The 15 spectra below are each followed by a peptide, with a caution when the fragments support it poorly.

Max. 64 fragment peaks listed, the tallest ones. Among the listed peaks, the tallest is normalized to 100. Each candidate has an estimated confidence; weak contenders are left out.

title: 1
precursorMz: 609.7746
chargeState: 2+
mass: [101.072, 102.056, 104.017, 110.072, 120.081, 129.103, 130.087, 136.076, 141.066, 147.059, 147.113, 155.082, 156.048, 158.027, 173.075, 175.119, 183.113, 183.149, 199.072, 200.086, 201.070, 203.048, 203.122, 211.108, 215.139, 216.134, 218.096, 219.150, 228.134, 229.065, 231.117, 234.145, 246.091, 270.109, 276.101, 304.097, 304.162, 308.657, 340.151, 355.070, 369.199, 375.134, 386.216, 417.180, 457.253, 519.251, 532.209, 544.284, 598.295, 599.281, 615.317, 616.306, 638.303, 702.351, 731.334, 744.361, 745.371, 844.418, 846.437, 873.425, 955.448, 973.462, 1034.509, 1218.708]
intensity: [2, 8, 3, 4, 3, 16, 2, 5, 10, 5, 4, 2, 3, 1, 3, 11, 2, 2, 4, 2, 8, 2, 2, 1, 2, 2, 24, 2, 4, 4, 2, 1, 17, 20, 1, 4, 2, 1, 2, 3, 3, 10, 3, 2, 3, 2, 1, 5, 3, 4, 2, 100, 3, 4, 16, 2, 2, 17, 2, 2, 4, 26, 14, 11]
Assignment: AC(pam)ELDPTNER (0.75) / something unlisted (0.25)
Peak assignments: y1+ (175.119) | y2+ (304.162) | y4+ (519.251) | y5+ (616.306) | y5++ (308.657) | y6+ (731.334) | y7+ (844.418) | y8+ (973.462) | b2+ (246.091) | b3+ (375.134) | y5-H2O+ (598.295) | y5-NH3+ (599.281) | y8-H2O+ (955.448) | a2+ (218.096) | internal-C(pam)E-CO (276.101) | internal-C(pam)E (304.097) | internal-C(pam)EL (417.180) | internal-C(pam)ELD (532.209) | immonium E (102.056)

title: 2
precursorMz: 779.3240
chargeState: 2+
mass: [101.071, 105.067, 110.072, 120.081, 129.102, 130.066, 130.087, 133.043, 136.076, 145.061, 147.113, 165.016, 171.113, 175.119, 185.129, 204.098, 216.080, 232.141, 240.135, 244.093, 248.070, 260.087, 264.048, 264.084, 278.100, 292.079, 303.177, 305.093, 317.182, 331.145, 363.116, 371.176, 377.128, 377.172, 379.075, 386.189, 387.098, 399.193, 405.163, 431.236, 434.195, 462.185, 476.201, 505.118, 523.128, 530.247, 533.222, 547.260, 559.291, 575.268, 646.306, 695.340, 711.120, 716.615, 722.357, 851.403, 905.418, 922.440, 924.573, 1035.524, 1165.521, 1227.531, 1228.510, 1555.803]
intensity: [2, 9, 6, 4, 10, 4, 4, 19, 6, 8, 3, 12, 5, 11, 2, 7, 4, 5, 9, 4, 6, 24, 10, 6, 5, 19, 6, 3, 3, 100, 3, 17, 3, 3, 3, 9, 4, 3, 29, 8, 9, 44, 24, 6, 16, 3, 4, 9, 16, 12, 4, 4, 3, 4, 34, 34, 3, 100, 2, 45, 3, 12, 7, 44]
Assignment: SC(cam)GSGSYYGTFNEK as its M+1 isotope (0.35) / something unlisted (0.65)
Peak assignments: y1+ (147.113) | y6+ (695.340) | y10+ (1165.521) | b2+ (248.070) | b3+ (305.093) | y1-H2O+ (129.102) | y1-NH3+ (130.087) | immonium F (120.081) | immonium C(cam) (133.043) | immonium Y (136.076)

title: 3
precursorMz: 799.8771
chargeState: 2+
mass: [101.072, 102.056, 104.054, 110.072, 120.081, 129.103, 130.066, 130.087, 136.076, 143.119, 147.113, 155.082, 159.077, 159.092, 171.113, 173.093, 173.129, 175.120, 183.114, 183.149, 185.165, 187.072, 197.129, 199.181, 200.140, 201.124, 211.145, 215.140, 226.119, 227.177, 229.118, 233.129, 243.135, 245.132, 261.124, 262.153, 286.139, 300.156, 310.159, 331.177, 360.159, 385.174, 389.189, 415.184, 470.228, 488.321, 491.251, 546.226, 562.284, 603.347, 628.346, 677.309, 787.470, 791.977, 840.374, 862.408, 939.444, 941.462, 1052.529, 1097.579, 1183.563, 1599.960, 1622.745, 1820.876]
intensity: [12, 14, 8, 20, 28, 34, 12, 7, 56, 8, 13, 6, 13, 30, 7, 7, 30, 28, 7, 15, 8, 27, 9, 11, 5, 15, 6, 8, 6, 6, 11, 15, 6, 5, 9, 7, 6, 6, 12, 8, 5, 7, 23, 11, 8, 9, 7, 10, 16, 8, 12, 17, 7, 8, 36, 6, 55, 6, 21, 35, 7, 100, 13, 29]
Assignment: GELDMIVYDATNEK as its M+1 isotope (0.99)
From protein: Uncharacterized protein (Tb11.01.4370, Q382S8) | Location: 442-455 | Organism: Trypanosoma brucei | Stretches of unproven order: G1-E2, T11-E13
Peak assignments: y1+ (147.113) | y4+ (491.251) | y5+ (562.284) | y6+ (677.309) | y7+ (840.374) | y8+ (939.444) | y8++ (470.228) | y9+ (1052.529) | y10+ (1183.563) | b2+ (187.072) | b3+ (300.156) | b4+ (415.184) | b5+ (546.226) | y1-H2O+ (129.103) | y1-NH3+ (130.087) | a2+ (159.077) | internal-LDM (360.159) | immonium E (102.056) | immonium M (104.054) | immonium Y (136.076)

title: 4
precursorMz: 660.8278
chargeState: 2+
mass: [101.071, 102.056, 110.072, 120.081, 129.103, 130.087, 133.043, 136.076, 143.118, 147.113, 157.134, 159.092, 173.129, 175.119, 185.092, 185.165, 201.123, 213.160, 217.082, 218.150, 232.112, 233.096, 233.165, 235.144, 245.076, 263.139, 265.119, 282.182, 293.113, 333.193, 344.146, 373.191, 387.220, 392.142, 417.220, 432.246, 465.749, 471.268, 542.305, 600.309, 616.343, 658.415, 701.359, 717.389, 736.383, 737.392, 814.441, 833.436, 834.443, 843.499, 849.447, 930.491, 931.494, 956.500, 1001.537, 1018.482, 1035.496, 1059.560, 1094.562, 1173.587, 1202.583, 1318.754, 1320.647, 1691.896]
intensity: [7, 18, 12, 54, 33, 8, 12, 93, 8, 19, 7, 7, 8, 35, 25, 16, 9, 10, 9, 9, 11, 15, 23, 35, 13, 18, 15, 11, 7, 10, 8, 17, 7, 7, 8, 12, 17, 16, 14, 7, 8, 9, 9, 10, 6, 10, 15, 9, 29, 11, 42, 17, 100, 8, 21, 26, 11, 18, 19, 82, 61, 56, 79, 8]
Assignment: EMSEGQLLDVAK as its M+1 isotope (0.80) / something unlisted (0.20)
Peak assignments: y1+ (147.113) | y2+ (218.150) | y4+ (432.246) | y6+ (658.415) | y8+ (843.499) | y1-H2O+ (129.103) | y1-NH3+ (130.087) | y2-NH3+ (201.123) | y11-NH3+ (1173.587) | a1+ (102.056) | a2+ (233.096) | immonium Q (101.071)

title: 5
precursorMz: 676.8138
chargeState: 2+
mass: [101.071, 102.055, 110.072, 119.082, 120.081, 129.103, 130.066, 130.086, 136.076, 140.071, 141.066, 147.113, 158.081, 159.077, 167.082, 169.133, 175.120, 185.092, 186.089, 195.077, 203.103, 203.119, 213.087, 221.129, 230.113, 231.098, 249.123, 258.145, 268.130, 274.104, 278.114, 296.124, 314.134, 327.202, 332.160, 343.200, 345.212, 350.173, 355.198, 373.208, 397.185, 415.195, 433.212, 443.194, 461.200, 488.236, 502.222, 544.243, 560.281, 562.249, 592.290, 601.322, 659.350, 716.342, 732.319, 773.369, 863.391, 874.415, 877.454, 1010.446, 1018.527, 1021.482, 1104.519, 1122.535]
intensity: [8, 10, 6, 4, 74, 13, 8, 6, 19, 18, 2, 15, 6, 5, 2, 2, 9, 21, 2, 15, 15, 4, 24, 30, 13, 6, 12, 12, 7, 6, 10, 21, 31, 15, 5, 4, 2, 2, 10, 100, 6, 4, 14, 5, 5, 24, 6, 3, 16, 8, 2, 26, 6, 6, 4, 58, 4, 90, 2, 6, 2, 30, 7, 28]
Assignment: ETTFTGDIDPT(fo)K (0.90)
From protein: Acetyl-CoA carboxylase, putative (Tb08.10K10.720, Q57YR7) | Location: 653-664 | Organism: Trypanosoma brucei | Stretches of unproven order: E1-T2, P10-T11
Peak assignments: y1+ (147.113) | y3+ (373.208) | y4+ (488.236) | y5+ (601.322) | y6+ (716.342) | y7+ (773.369) | y8+ (874.415) | y9+ (1021.482) | y10+ (1122.535) | b2+ (231.098) | y1-H2O+ (129.103) | y1-NH3+ (130.086) | y2-H2O+ (258.145) | y3-H2O+ (355.198) | y10-H2O+ (1104.519) | b2-H2O+ (213.087) | b3-H2O+ (314.134) | b4-H2O+ (461.200) | b5-H2O+ (562.249) | a1+ (102.055) | a2+ (203.103) | internal-TG-H2O (141.066) | internal-TG (159.077) | internal-TF-CO (221.129) | internal-TF (249.123) | internal-TGD (274.104) | internal-TTF-H2O (332.160) | internal-TTF (350.173) | immonium F (120.081)

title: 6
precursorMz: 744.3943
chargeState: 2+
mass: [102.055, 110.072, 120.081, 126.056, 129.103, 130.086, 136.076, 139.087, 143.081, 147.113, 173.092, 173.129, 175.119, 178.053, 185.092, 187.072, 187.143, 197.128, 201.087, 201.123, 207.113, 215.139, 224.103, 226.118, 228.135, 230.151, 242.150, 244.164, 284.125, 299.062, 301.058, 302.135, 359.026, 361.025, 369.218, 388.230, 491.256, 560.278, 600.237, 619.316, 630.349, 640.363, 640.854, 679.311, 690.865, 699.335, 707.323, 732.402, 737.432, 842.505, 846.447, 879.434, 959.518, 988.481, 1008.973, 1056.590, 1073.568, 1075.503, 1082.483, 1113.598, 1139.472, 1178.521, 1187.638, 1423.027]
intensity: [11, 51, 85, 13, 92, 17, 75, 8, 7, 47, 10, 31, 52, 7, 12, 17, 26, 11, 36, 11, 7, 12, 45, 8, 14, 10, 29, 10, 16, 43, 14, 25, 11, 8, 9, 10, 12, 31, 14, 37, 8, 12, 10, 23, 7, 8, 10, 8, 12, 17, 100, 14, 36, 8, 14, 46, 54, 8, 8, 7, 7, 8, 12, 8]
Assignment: AETLNLNLQQTSR (0.99)
From protein: Acetyl-CoA carboxylase, putative (Tb08.10K10.720, Q57YR7) | Location: 1069-1081 | Organism: Trypanosoma brucei | Peptide ends: one end was not made by the enzyme | Stretches of unproven order: A1-E2, Q10-S12
Peak assignments: y1+ (175.119) | y4+ (491.256) | y5+ (619.316) | y6+ (732.402) | y7+ (846.447) | y8+ (959.518) | y9+ (1073.568) | b2+ (201.087) | b3+ (302.135) | b3-H2O+ (284.125) | a2+ (173.092) | immonium E (102.055)

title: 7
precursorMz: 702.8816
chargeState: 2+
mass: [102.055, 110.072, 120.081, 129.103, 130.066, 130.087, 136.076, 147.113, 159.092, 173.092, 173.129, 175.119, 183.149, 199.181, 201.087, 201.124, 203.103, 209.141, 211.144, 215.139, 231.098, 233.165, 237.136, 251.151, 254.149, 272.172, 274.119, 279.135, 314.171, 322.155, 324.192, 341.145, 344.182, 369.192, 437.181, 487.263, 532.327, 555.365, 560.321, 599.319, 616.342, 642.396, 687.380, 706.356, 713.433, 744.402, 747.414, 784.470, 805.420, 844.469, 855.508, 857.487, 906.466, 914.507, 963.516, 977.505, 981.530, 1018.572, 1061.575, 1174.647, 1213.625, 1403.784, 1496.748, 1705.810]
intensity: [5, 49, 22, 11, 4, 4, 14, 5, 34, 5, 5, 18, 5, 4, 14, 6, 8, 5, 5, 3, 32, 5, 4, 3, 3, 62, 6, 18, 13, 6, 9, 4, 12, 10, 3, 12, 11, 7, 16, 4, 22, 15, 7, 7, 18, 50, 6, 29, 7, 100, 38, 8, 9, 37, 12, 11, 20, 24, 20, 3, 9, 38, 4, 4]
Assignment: AELLATVVGYDPR as its M+1 isotope (0.95)
From protein: Sec1 family transport protein, putative (Tb09.160.0680, Q38FX1) | Location: 547-559 | Organism: Trypanosoma brucei | Stretches of unproven order: A1-E2, V8-D11
Peak assignments: y1+ (175.119) | y2+ (272.172) | y6+ (706.356) | y7+ (805.420) | y8+ (906.466) | y9+ (977.505) | b2+ (201.087) | b3+ (314.171) | y3-H2O+ (369.192) | a2+ (173.092) | immonium E (102.055) | immonium Y (136.076)
Looks chimeric with: TELFGIGAPSGLSR (2+), giving b2+ (231.098) | b3+ (344.182) | y6+ (616.342) | y7+ (687.380) | y8+ (744.402) | y9+ (857.487) | y10+ (914.507) | y11+ (1061.575)

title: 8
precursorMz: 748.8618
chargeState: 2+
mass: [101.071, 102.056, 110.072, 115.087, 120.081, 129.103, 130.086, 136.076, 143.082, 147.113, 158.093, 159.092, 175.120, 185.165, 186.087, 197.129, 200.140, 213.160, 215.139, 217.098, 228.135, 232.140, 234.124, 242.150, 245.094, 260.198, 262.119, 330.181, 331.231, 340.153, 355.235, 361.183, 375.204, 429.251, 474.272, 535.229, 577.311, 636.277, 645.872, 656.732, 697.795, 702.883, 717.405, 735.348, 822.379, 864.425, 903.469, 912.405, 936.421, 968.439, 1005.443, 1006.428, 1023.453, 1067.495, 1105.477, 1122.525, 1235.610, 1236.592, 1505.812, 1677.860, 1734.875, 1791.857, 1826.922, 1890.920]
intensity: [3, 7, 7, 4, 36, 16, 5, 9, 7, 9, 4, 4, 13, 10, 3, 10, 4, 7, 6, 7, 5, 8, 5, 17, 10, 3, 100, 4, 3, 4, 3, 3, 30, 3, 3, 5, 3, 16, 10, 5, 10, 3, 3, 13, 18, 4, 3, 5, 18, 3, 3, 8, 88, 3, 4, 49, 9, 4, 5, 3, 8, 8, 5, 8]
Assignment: FNIVSNSVTC(cam)E(me)GR (0.70) / something unlisted (0.30)
Peak assignments: y1+ (175.120) | y2+ (232.140) | y4+ (535.229) | y5+ (636.277) | y6+ (735.348) | y7+ (822.379) | y8+ (936.421) | y9+ (1023.453) | y11+ (1235.610) | b2+ (262.119) | b3+ (375.204) | b4+ (474.272) | b10+ (1122.525) | y1-NH3+ (158.093) | y9-H2O+ (1005.443) | y9-NH3+ (1006.428) | b2-NH3+ (245.094) | a2+ (234.124) | internal-IV-CO (185.165) | internal-NI-CO (200.140) | internal-IV (213.160) | internal-NI (228.135) | immonium F (120.081)

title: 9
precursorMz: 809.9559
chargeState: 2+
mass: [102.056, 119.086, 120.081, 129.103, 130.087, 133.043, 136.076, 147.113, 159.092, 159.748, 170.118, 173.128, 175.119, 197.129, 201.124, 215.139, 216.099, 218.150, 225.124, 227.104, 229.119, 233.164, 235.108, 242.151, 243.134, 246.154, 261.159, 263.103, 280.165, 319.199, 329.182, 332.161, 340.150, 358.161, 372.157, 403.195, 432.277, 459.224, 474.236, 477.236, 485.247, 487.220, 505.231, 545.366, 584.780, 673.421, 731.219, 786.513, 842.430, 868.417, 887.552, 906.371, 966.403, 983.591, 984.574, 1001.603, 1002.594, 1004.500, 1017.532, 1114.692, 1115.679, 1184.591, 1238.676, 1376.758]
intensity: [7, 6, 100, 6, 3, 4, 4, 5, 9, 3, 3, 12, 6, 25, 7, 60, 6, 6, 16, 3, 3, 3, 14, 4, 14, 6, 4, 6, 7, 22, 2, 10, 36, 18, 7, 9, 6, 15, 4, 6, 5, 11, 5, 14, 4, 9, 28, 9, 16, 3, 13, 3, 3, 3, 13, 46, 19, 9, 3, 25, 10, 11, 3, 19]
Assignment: EIDFLNTLQLLTAK (0.99)
From protein: Obg-like ATPase 1 (30M24.50, Q586U4) | Location: 210-223 | Organism: Trypanosoma brucei | Stretches of unproven order: E1-I2
Peak assignments: y1+ (147.113) | y2+ (218.150) | y3+ (319.199) | y4+ (432.277) | y5+ (545.366) | y6+ (673.421) | y7+ (786.513) | y8+ (887.552) | y9+ (1001.603) | y10+ (1114.692) | y12+ (1376.758) | b2+ (243.134) | b3+ (358.161) | b4+ (505.231) | y1-H2O+ (129.103) | y1-NH3+ (130.087) | y2-NH3+ (201.124) | y9-H2O+ (983.591) | y9-NH3+ (984.574) | b2-H2O+ (225.124) | b3-H2O+ (340.150) | b4-H2O+ (487.220) | a1+ (102.056) | a2+ (215.139) | a4+ (477.236) | internal-NT (216.099) | internal-ID (229.119) | internal-FL-CO (233.164) | internal-DF-CO (235.108) | internal-LQ (242.151) | internal-FL (261.159) | internal-DF (263.103) | internal-LNT (329.182) | immonium F (120.081)

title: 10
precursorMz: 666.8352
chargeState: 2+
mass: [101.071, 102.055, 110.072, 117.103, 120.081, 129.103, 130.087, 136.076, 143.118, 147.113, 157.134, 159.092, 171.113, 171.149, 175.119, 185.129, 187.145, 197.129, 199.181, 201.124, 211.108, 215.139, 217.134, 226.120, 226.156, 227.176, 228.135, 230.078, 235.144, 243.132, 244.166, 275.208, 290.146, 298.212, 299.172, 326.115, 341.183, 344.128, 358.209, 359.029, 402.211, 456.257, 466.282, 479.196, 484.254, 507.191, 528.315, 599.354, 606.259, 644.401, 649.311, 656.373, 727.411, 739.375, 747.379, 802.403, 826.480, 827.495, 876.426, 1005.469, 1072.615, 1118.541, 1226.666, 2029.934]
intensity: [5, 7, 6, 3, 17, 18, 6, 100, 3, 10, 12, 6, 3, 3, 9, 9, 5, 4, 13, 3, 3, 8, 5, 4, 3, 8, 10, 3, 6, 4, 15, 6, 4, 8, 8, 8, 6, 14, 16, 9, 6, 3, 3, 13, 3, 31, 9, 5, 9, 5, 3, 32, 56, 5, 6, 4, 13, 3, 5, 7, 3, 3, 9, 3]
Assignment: C(pyrocam)SLYVAGAGINPK (0.70) / something unlisted (0.30)
Peak assignments: y1+ (147.113) | y2+ (244.166) | y3+ (358.209) | y5+ (528.315) | y6+ (599.354) | y7+ (656.373) | y8+ (727.411) | y9+ (826.480) | b3+ (344.128) | b4+ (507.191) | b5+ (606.259) | y1-H2O+ (129.103) | y1-NH3+ (130.087) | y2-H2O+ (226.156) | y3-NH3+ (341.183) | b3-H2O+ (326.115) | a4+ (479.196) | internal-VA-CO (143.118) | internal-VA (171.113) | internal-SL (201.124) | internal-IN (228.135) | internal-VAGA (299.172) | immonium Y (136.076)

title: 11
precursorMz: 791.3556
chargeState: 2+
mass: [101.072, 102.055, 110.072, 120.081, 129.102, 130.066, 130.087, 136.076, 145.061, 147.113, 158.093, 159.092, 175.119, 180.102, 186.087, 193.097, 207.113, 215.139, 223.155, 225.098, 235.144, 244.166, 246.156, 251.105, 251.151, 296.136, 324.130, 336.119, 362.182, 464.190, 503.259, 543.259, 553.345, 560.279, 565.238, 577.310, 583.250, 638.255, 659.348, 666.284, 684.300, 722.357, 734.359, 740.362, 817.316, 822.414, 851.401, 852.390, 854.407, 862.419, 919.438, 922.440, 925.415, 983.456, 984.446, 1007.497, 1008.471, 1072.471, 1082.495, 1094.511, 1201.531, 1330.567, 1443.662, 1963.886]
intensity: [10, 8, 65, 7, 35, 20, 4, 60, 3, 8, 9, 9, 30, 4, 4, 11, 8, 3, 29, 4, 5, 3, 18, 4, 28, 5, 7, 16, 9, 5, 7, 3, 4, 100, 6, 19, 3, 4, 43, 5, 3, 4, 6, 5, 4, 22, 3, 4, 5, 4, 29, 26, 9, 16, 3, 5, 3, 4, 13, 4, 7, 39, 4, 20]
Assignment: HLEEFC(cam)QAVYER as its M+1 isotope (0.90)
From protein: Flagellar Member 5 (Tb09.211.4280, Q38D82) | Location: 515-526 | Organism: Trypanosoma brucei | Stretches of unproven order: C6-E11
Peak assignments: y1+ (175.119) | y7+ (925.415) | y8+ (1072.471) | y9+ (1201.531) | y10+ (1330.567) | y11+ (1443.662) | b2+ (251.151) | y1-NH3+ (158.093) | b3-H2O+ (362.182) | b7-NH3++ (464.190) | a2+ (223.155) | immonium Q (101.072) | immonium E (102.055) | immonium H (110.072) | immonium F (120.081) | immonium Y (136.076)

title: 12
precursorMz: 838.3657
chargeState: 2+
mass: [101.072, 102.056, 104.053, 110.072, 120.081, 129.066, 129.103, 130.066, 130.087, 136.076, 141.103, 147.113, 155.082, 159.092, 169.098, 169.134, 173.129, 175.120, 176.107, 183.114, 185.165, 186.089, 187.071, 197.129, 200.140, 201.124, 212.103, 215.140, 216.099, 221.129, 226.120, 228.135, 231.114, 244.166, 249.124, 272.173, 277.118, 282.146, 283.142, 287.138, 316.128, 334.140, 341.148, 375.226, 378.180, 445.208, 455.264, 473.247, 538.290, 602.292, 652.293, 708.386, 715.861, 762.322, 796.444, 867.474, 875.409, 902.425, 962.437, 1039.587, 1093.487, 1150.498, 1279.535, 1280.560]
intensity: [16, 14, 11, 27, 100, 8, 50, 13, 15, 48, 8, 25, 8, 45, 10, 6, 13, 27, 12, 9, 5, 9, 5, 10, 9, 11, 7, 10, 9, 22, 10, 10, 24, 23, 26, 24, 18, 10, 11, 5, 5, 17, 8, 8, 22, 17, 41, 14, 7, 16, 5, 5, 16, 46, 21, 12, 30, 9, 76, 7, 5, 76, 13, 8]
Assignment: FTFEGMSLC(cam)ESNPR as its M+1 isotope (0.99)
From protein: Dynein heavy chain, putative (Tb07.29K4.310, Q57VT8) | Location: 4021-4034 | Organism: Trypanosoma brucei | Stretches of unproven order: F1-T2, S11-N12
Peak assignments: y1+ (175.120) | y2+ (272.173) | y4+ (473.247) | y5+ (602.292) | y6+ (762.322) | y7+ (875.409) | y8+ (962.437) | y9+ (1093.487) | y10+ (1150.498) | y11+ (1279.535) | b2+ (249.124) | b2-H2O+ (231.114) | b3-H2O+ (378.180) | a2+ (221.129) | internal-SL-CO (173.129) | internal-SL-H2O (183.114) | internal-EG (187.071) | internal-SL (201.124) | internal-NP (212.103) | internal-FE (277.118) | internal-FEG-H2O (316.128) | internal-FEG (334.140) | immonium E (102.056) | immonium M (104.053) | immonium F (120.081)

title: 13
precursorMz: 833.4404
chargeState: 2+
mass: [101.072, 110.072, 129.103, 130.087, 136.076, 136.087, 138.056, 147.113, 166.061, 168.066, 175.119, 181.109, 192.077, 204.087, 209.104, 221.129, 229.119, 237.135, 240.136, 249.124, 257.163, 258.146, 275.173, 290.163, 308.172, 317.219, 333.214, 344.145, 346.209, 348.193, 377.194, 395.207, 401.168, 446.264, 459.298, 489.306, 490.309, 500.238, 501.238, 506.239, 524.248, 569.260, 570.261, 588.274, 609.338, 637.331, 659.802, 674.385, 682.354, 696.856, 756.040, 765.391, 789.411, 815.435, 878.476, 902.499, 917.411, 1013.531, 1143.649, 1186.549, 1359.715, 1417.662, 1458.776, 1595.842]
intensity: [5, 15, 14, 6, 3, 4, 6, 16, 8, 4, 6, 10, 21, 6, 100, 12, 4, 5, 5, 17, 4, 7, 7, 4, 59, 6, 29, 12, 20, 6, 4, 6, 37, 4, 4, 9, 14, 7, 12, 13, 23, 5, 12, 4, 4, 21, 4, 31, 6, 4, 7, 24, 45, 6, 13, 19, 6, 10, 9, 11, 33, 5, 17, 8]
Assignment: AHVSEIQINGGTIAQK (0.90)
Stretches of unproven order: A1-H2, G10-T12
Peak assignments: y1+ (147.113) | y2+ (275.173) | y3+ (346.209) | y4+ (459.298) | y7+ (674.385) | b2+ (209.104) | b3+ (308.172) | b4+ (395.207) | b5+ (524.248) | b6+ (637.331) | b7+ (765.391) | b8+ (878.476) | y1-H2O+ (129.103) | y1-NH3+ (130.087) | y2-H2O+ (257.163) | y2-NH3+ (258.146) | b3-H2O+ (290.163) | b4-H2O+ (377.194) | b5-H2O+ (506.239) | a2+ (181.109) | a6+ (609.338) | internal-HV (237.135) | immonium Q (101.072) | immonium H (110.072)

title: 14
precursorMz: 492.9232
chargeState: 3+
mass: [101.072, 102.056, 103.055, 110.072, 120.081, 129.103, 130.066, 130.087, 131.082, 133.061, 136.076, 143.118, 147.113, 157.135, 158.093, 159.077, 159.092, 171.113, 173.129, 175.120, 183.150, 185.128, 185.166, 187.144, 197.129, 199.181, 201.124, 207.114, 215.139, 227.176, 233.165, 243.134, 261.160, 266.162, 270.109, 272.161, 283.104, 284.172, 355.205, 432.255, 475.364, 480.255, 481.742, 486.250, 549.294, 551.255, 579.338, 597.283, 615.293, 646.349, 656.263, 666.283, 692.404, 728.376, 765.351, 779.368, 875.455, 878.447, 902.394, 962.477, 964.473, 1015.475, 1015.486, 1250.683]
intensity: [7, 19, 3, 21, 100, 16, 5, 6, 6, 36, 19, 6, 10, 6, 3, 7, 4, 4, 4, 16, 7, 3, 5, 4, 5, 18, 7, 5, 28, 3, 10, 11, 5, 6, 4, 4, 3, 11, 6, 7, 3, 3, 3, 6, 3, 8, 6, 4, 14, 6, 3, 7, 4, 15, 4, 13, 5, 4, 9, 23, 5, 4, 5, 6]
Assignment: LESAISFLEMAHK as its M+1 isotope (0.99)
From protein: Dual specificity protein phosphatase, putative (Tb10.70.6300, Q38C79) | Location: 123-135 | Organism: Trypanosoma brucei | Stretches of unproven order: L1-E2, S3-I5, S6-F7
Peak assignments: y1+ (147.113) | y2+ (284.172) | y3+ (355.205) | y4+ (486.250) | y5+ (615.293) | y6+ (728.376) | y8+ (962.477) | y8++ (481.742) | b2+ (243.134) | y1-H2O+ (129.103) | y1-NH3+ (130.087) | y2-H2O+ (266.162) | y5-H2O+ (597.283) | a2+ (215.139) | internal-SA-CO (131.082) | internal-AI-CO (157.135) | internal-SA (159.077) | internal-IS-CO (173.129) | internal-AI (185.128) | internal-IS (201.124) | internal-FL-CO (233.165) | internal-FL (261.160) | internal-SAI (272.161) | immonium E (102.056) | immonium H (110.072) | immonium F (120.081)

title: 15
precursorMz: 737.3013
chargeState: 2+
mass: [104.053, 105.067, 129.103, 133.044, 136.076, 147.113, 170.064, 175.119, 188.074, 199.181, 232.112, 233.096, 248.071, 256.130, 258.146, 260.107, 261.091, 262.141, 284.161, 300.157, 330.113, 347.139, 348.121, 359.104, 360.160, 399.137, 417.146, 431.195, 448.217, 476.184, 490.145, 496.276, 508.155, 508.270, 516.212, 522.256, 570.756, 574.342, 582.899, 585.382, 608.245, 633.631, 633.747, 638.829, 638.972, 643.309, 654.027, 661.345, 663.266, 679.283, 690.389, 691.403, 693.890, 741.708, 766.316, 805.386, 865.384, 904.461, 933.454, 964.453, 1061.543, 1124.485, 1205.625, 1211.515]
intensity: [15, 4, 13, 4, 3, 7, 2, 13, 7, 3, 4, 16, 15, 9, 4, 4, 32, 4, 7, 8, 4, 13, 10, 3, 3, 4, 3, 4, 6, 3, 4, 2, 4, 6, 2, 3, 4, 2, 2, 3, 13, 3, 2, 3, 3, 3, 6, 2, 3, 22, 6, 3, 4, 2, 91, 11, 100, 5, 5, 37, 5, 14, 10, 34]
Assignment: MESC(cam)VVSAC(cam)SGER as its M+2 isotope (0.90)
From protein: Small GTP-binding protein Rab28, putative (Tb06.5F5.770, Q583N0) | Location: 164-176 | Organism: Trypanosoma brucei | Stretches of unproven order: M1-E2, S10-E12
Peak assignments: y1+ (175.119) | y4+ (448.217) | y5+ (608.245) | y6+ (679.283) | y7+ (766.316) | y8+ (865.384) | y9+ (964.453) | y10+ (1124.485) | y11+ (1211.515) | b2+ (261.091) | b3+ (348.121) | b4+ (508.155) | b3-H2O+ (330.113) | b4-H2O+ (490.145) | a2+ (233.096) | internal-C(cam)V-CO (232.112) | internal-SC(cam) (248.071) | internal-VSA (258.146) | internal-C(cam)V (260.107) | internal-SC(cam)V (347.139) | internal-ESC(cam)V (476.184) | immonium M (104.053) | immonium C(cam) (133.044)

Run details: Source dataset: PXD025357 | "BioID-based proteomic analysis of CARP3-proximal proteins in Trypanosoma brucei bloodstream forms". Sample: Trypanosoma brucei. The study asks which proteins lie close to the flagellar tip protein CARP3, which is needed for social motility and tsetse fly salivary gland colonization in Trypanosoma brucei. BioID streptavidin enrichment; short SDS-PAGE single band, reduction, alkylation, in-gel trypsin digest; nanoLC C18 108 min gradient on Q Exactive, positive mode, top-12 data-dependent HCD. Peptides were produced with trypsin as the protease. Analysis was carried out on Q Exactive. Where isotope peaks gave a fragment's charge, it was converted to its singly charged m/z.